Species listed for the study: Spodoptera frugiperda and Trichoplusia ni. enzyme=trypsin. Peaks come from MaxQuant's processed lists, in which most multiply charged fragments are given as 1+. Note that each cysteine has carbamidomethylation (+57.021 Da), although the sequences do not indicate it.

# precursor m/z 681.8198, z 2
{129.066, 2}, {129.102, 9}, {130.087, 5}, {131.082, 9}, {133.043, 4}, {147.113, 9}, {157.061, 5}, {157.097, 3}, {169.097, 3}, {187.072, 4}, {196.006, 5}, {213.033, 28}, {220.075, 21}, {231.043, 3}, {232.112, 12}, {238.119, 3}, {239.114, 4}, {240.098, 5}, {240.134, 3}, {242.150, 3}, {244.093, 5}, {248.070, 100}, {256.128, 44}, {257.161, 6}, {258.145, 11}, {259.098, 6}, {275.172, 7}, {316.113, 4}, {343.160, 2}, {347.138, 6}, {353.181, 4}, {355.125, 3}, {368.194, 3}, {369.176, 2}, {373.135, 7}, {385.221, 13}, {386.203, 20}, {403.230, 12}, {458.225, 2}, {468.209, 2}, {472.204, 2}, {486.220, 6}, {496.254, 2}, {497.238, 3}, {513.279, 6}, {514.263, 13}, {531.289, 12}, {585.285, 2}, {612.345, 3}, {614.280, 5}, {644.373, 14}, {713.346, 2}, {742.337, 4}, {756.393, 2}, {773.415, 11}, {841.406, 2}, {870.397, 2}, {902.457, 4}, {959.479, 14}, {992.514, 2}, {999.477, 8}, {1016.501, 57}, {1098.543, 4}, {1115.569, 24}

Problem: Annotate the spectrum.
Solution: y1 +K = 147.113, y2 +Q = 275.172, y3 +Q = 403.230, y4 +Q = 531.289, y5 +L = 644.373, y6 +E = 773.415, y7 +E = 902.457, y8 +G = 959.479, y9 +G = 1016.501, y10 +V = 1115.569, b2 +SC = 248.070, b3 +V = 347.138, y1-H2O = 129.102, y1-NH3 = 130.087, y2-H2O = 257.161, y2-NH3 = 258.145, y3-H2O = 385.221, y3-NH3 = 386.203, y4-H2O = 513.279, y4-NH3 = 514.263, y6-NH3 = 756.393, y9-NH3 = 999.477, y10-NH3 = 1098.543, a2 = 220.075, int(VG) = 157.097, int(GE) = 187.072, int(LQ) = 242.150, int(GGE) = 244.093, int(GEE) = 316.113, int(VGGE) = 343.160, int(GGEE) = 373.135, imm. C(cam) = 133.043

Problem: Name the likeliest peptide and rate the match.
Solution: SCVGGEELQQQK (confidence 99%)

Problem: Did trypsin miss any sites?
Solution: There are none.

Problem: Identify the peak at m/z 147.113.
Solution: Ion: y1. m/z: 147.113. Corresponds to the last residue (K), charge 1+.

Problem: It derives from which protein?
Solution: Exocyst complex component 8 (SFRICE_007790, A0A2H1VMV5, Spodoptera frugiperda), residues 26 to 37 (shared; other genes: 2).

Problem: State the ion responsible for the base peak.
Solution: Assignment for m/z 248.070: b2, i.e. the first 2 residues (SC), charge 1+.